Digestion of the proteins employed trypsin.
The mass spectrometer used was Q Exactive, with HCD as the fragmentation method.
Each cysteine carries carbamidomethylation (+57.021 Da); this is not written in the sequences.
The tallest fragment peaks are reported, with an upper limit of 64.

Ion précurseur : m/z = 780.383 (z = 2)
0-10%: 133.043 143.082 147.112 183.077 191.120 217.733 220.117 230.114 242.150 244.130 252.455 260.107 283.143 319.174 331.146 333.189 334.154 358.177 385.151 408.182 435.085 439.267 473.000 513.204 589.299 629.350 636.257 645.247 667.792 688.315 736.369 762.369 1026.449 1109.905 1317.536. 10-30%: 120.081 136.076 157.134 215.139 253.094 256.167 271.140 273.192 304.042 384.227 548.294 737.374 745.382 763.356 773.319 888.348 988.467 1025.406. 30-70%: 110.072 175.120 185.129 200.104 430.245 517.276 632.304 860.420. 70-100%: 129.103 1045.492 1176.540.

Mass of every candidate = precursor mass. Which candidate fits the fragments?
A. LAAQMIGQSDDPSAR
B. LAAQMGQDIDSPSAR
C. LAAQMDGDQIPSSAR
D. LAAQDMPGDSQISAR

LAAQMGQDIDSPSAR, option B. Matched b and y ions per candidate: 9 for A, 14 for B, 9 for C and 7 for D.

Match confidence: very high
Interpreted peaks:
internal-AA: 143.082
a2: 157.134
y1: 175.120
b2: 185.129
internal-AQ: 200.104
b3: 256.167
internal-QM: 260.107
internal-AAQ: 271.140
internal-AQM: 331.146
y3: 333.189
b4: 384.227
y4: 430.245
y5: 517.276
y6: 632.304
y13(2+): 688.315
y7: 745.382
y8: 860.420
y9: 988.467
b10-NH3: 1026.449
y10: 1045.492
y11: 1176.540